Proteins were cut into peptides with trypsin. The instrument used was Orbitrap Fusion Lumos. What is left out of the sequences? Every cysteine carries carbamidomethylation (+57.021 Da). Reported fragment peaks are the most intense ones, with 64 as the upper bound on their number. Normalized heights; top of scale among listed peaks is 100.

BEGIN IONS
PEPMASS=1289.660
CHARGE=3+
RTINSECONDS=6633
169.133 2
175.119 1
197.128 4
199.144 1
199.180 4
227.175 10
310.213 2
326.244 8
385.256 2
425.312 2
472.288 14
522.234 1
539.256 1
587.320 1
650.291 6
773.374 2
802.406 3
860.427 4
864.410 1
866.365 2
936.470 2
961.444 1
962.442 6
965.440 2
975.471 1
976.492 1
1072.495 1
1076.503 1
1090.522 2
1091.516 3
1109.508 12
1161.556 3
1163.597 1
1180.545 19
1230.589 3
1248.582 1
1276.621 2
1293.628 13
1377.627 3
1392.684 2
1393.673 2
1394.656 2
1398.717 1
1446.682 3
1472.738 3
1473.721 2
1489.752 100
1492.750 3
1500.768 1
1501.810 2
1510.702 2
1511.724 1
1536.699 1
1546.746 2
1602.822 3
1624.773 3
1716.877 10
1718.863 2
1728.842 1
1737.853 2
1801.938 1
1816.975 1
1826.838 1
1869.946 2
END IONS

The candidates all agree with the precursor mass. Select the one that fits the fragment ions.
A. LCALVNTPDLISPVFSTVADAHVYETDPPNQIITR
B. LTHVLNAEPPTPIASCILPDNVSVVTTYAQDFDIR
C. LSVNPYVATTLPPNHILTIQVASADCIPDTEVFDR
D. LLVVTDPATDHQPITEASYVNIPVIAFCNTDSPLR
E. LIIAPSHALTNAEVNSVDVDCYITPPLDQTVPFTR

The answer is D, LLVVTDPATDHQPITEASYVNIPVIAFCNTDSPLR. Compare the matched b and y ions: 1 for A, 3 for B, 2 for C, 17 for D and 4 for E.

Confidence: 99%
Matched peaks:
1489.752  y13
1180.545  y10
472.288  y4
1293.628  y11
1109.508  y9
227.175  b2
1716.877  y15
326.244  b3
650.291  internal PATDHQ
962.442  y8
199.180  a2
197.128  internal PV
802.406  y7
1472.738  y13-NH3
1602.822  y14
1392.684  y12
169.133  internal PV-CO
310.213  internal IPV
936.470  b18-NH3^2+
385.256  y3
425.312  b4
1801.938  b17
175.119  y1
522.234  internal PATDH
199.144  internal VV
587.320  y5